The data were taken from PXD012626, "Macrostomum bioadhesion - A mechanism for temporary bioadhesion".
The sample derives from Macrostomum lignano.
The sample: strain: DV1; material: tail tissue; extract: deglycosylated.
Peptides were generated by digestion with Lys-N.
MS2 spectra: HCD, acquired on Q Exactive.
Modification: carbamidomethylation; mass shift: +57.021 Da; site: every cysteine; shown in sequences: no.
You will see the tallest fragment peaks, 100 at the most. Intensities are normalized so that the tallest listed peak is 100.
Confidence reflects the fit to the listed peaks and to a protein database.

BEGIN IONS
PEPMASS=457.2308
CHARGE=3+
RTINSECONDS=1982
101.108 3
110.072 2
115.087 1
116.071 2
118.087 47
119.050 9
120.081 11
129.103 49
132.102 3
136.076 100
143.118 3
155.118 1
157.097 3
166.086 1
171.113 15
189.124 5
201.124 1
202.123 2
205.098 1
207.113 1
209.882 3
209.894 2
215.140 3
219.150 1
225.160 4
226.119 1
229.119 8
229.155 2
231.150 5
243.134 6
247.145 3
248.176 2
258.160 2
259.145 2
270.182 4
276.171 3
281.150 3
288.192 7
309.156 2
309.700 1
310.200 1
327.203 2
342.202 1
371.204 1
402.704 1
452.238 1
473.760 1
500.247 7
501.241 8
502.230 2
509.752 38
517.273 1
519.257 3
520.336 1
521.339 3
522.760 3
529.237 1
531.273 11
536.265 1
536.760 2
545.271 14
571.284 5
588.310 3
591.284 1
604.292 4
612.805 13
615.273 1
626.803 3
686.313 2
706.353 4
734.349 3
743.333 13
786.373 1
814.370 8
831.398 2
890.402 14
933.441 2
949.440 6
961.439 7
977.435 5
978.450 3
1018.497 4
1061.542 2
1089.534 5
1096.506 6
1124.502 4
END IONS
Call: KFGADERVDAYV (confidence 99%)
PTMs: none
Theoretical neutral mass: 1368.6674 Da
Error: +2.3 ppm
Bonds covered: 7 of 11
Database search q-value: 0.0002
Fragment ions: 136.08 is imm(Y), 118.09 is y1+, 509.75 is b9++, 545.27 is b10++, 120.08 is imm(F), 501.24 is b5-H2O+, 500.25 is int. DERV, 1089.53 is b10+, 1018.50 is b9+, 281.15 is y2+, 519.26 is b5+, 276.17 is b2+, 101.11 is a1+, 626.80 is b11++, 258.16 is b2-H2O+, 1061.54 is a10+, 536.76 is b10-NH3++, 259.15 is b2-NH3+, 248.18 is a2+, 502.23 is b5-NH3+, 402.70 is b7++, 371.20 is int. RVD, 452.24 is b8++, 536.27 is b10-H2O++, 205.10 is int. FG